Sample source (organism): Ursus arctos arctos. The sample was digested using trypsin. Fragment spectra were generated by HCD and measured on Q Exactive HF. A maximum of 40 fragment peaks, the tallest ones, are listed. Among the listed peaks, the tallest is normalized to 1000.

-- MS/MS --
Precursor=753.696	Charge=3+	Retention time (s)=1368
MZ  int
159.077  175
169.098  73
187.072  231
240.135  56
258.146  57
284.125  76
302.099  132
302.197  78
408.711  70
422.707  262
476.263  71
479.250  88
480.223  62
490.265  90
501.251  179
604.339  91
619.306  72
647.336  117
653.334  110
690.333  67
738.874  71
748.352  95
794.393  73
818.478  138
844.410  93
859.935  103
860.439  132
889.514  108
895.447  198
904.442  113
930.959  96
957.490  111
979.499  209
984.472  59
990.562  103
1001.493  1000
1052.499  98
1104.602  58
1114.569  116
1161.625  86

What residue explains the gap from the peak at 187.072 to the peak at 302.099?
The observed gap, 115.027, agrees with the residue mass of aspartate (D), 115.027.

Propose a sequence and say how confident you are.
1. GEDPAANQGPAHLPGVEESQQK: confident, 99%

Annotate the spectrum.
[(1001.49, "y9"), (187.07, "b2"), (979.50, "y19²⁺"), (895.45, "y17²⁺"), (501.25, "y9²⁺"), (159.08, "a2"), (302.10, "b3"), (860.44, "y16²⁺ isotope"), (1114.57, "y10"), (904.44, "y8"), (653.33, "y12-NH3²⁺"), (859.94, "y16²⁺"), (930.96, "y18²⁺"), (748.35, "y6"), (490.27, "y4"), (284.13, "internal DPA"), (794.39, "y15-NH3²⁺"), (169.10, "internal PA"), (619.31, "y5"), (738.87, "y14²⁺"), (984.47, "y9-NH3"), (258.15, "y2-NH3"), (240.14, "internal PAA")]

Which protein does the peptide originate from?
Fetuin B (FETUB, A0A452RLE8, Ursus americanus), residues 265 to 286 (other genes whose proteins hold it: 1).

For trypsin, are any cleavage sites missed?
The peptide contains none.

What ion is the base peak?
You are looking at y9 at m/z 1001.493, which corresponds to the last 9 residues (PGVEESQQK), charge 1+.